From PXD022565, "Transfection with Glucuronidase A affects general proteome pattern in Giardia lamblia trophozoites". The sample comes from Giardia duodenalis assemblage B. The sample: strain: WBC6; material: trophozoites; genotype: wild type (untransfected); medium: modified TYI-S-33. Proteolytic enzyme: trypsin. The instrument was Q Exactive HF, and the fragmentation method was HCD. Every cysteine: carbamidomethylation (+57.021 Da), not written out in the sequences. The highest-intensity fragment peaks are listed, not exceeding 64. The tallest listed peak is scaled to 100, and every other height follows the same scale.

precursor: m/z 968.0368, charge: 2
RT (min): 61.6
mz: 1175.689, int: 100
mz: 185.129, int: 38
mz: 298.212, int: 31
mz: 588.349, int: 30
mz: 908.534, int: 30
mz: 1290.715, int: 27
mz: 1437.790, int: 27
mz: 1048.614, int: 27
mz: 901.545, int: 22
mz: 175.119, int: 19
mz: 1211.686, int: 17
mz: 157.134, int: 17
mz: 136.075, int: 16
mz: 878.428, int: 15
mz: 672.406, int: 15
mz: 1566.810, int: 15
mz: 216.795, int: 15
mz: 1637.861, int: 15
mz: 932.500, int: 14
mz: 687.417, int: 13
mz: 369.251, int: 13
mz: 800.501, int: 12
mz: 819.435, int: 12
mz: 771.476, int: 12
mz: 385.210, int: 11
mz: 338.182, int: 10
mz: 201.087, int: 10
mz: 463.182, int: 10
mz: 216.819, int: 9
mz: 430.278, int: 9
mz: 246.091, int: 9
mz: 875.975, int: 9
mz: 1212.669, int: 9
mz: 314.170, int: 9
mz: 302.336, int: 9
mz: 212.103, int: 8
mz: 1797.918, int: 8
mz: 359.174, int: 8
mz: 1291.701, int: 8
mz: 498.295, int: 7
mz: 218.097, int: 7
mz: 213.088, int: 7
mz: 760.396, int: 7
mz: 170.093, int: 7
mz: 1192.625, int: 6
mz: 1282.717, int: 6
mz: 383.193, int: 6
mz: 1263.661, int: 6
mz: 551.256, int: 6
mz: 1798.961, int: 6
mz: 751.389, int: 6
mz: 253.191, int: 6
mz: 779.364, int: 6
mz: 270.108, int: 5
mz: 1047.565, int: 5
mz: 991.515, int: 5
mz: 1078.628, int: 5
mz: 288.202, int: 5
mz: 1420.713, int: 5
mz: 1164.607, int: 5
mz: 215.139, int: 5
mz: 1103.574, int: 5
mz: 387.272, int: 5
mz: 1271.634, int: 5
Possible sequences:
- ALIAEFDPAVHVLEAALR [99%]
Mods: none; Molecular formula: C89H143N23O25; Theoretical neutral mass: 1934.0625 Da; Mass error: -1.8 ppm; Bonds covered: 13 of 17; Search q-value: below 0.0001; Neutral mass: 1934.059 Da
Assignments: 157.134 is a2, 175.119 is y1, 185.129 is b2, 201.087 is internal AE, 213.088 is internal DP, 288.202 is y2, 298.212 is b3, 314.170 is internal IAE, 369.251 is b4, 383.193 is internal DPAV, 385.210 is internal LEAA, 430.278 is y4, 463.182 is internal AEFD, 498.295 is b5, 588.349 is y11^2, 672.406 is y6, 760.396 is b7, 771.476 is y7, 819.435 is y15^2, 875.975 is y16^2, 908.534 is y8, 1078.628 is y10, 1164.607 is b11, 1175.689 is y11, 1263.661 is b12, 1290.715 is y12, 1437.790 is y13, 1566.810 is y14, 1637.861 is y15